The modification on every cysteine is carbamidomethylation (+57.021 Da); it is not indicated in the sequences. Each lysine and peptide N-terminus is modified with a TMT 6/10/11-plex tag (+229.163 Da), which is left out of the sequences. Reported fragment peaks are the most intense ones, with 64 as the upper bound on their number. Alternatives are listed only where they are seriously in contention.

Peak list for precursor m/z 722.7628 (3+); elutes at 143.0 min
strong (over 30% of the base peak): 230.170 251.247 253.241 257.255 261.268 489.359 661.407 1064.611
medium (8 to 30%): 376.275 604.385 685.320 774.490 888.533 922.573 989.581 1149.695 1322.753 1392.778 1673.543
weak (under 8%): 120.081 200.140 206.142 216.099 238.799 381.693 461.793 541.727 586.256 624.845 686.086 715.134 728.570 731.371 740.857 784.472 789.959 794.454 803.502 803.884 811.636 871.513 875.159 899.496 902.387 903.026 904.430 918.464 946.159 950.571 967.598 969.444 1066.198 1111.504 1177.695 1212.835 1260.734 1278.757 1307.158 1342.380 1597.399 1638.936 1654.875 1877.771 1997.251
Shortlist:
1. KESFNLTNLGDLK: confident
Molecular formula: C89[13C]12H167N20[15N]3O28
Calculated mass: 2165.2665 Da
Error: +0.1 ppm
Bonds covered: 10 of 12
From protein: phosphoenolpyruvate carboxykinase (GTP) (MGAL_10B018446, A0A8B6CG53)
Protein positions: 584-596
Order taken from the database: K1-S3
Annotation:
ion	m/z
Imm-F	120.081
intact tag	230.170
y1	376.275
y2	489.359
y3	604.385
y4	661.407
y5	774.490
b3	803.502
y6-NH3	871.513
y6	888.533
a4	922.573
b4	950.571
y7	989.581
b5	1064.611
a6	1149.695
b6	1177.695
b7-H2O	1260.734
b8	1392.778

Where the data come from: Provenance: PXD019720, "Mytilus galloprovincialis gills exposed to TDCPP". Species of origin: Mytilus galloprovincialis. Recorded for this sample: run type: fraction series; material: gills; mixed conditions: control, solvent control (acetone) and TDCPP 10 µg/L at 7 and 28 days; extract: high pH reversed-phase peptide fraction; fraction: fraction 7. Proteolysis: trypsin. The mass spectrometer used for acquisition was LTQ Orbitrap Elite.